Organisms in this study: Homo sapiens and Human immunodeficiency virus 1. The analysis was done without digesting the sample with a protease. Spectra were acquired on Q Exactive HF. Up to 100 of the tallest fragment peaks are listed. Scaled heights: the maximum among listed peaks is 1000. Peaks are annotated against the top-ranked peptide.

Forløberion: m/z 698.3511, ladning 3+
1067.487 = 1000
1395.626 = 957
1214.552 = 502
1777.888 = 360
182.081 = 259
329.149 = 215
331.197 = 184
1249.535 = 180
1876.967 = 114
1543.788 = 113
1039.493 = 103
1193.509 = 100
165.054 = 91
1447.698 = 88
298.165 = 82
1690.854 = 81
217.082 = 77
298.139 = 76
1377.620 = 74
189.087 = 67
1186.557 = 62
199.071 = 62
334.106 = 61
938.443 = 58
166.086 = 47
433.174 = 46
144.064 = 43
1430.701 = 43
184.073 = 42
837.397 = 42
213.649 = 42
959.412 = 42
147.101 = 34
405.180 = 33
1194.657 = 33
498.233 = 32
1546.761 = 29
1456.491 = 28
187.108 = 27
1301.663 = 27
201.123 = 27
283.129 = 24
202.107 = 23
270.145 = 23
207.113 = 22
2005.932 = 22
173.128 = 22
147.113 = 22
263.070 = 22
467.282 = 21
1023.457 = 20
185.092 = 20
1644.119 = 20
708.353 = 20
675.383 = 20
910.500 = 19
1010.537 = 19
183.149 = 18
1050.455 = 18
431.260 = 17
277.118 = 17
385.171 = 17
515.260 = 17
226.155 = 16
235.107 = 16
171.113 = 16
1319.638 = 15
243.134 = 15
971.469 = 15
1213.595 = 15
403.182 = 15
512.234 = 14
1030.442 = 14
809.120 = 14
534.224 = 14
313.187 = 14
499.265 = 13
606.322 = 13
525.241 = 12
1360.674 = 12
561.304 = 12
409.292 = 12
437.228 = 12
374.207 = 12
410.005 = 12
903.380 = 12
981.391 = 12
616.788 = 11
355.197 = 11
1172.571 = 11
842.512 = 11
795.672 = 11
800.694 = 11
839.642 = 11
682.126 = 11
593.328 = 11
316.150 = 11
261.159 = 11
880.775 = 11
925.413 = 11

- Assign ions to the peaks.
  1777.888: y14, 331.197: y3, 1876.967: y15, 1543.788: y12, 1690.854: y13, 217.082: b2, 298.139: b3-18, 189.087: a2, 199.071: b2-18, 1430.701: y11, 1301.663: y10, 147.113: y1, 385.171: b4-18, 403.182: b4, 313.187: y3-18, 606.322: y5, 316.150: b3

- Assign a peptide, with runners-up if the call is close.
  DTVSFLEYRTFQFQPSK (firm)

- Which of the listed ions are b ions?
  b2, b3 and b4.